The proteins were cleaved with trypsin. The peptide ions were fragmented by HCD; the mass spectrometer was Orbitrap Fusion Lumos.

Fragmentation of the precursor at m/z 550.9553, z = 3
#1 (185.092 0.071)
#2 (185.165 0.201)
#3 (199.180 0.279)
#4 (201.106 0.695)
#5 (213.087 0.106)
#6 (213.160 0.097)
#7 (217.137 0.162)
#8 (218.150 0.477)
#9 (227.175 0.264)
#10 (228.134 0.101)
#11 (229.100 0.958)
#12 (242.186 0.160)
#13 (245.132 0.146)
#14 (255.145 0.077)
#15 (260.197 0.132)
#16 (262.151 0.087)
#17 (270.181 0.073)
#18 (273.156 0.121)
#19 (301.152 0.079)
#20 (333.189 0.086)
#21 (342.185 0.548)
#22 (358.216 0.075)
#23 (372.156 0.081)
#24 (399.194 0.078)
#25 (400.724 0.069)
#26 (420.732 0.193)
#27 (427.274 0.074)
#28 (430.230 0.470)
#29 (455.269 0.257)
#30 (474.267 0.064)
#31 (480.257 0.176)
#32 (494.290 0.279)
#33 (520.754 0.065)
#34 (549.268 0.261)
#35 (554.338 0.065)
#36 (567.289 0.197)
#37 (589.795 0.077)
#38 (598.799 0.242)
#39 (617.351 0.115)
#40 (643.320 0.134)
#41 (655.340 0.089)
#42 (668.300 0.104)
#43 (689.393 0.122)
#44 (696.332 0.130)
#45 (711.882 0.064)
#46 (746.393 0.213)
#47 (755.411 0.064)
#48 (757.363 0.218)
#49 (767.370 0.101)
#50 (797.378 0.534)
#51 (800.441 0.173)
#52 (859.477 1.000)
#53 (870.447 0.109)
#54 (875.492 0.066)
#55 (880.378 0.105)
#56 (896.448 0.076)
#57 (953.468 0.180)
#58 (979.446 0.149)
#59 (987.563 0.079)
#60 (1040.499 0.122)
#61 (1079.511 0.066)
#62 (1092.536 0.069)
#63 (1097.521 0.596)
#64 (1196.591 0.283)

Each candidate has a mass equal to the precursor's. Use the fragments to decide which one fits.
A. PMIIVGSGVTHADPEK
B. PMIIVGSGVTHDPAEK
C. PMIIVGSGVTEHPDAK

C
Ion types: b and y; matched: 18 for A, 18 for B and 21 for C.

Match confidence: 99%
Fragment matches: 218.150: y2+ | 430.230: y4+ | 567.289: y5+ | 696.332: y6+ | 797.378: y7+ | 399.194: y7++ | 896.448: y8+ | 953.468: y9+ | 1040.499: y10+ | 520.754: y10++ | 1097.521: y11+ | 549.268: y11++ | 1196.591: y12+ | 598.799: y12++ | 655.340: y13++ | 711.882: y14++ | 229.100: b2+ | 342.185: b3+ | 455.269: b4+ | 554.338: b5+ | 755.411: b8+ | 1079.511: y11-H2O+ | 589.795: y12-H2O++ | 201.106: a2+ | 427.274: a4+ | 185.092: internal PD-CO | 185.165: internal IV-CO | 199.180: internal II-CO | 213.087: internal PD | 213.160: internal IV | 217.137: internal MI-CO | 227.175: internal II | 245.132: internal MI | 270.181: internal IVG | 301.152: internal VGSG | 358.216: internal MII